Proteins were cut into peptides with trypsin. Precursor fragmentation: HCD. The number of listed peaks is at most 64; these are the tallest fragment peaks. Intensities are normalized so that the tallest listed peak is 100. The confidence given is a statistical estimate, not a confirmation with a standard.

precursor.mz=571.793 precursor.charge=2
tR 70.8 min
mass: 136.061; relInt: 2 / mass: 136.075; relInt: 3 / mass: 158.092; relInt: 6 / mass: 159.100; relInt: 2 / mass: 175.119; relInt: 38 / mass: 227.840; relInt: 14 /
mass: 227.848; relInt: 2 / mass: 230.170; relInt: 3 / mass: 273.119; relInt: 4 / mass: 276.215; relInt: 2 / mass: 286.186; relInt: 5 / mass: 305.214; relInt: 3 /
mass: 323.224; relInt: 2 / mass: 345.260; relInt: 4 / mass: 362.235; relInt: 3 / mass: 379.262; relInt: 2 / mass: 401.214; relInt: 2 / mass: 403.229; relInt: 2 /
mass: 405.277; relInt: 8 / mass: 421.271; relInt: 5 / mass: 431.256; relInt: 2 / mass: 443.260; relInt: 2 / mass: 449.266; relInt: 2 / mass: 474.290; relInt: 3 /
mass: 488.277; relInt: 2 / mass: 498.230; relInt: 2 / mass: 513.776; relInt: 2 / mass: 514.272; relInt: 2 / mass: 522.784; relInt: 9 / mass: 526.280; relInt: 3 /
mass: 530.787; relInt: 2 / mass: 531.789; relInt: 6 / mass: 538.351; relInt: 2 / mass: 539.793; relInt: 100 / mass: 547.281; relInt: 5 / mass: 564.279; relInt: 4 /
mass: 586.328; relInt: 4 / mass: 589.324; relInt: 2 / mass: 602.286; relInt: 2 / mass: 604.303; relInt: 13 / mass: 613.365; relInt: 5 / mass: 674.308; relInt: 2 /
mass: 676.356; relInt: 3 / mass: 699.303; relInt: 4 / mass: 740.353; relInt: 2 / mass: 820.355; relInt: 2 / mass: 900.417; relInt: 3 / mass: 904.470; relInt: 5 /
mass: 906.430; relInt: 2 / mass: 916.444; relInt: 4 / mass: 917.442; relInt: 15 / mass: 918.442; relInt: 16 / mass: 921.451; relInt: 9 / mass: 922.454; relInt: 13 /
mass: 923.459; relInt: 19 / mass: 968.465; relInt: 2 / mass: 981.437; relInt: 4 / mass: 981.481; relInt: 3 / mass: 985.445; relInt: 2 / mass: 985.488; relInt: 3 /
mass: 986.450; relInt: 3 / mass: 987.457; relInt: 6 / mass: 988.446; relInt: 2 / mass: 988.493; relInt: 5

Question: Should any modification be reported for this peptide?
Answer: Affirmative: a TMTpro tag on the N-terminus and oxidation on M3.

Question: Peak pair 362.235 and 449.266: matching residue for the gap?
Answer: Delta = 87.031; match: serine (S) (residue mass 87.032).

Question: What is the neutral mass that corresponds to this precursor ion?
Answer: The expression (m/z − 1.00728) × 2 evaluates to 1141.571 Da.

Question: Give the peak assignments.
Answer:
175.119	y1
403.229	y3
547.281	y5
362.235	b1
449.266	b2
740.353	b5
968.465	b7
158.092	y1-NH3
273.119	y2-NH3
431.256	b2-H2O
589.324	b4-CH4SO
676.356	b5-CH4SO
904.470	b7-CH4SO
421.271	a2
539.793	precursor-CH4SO²⁺
305.214	tag ion

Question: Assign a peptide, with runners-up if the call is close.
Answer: (+304.21)-GSM(+15.99)GSLDR (prob. 0.99)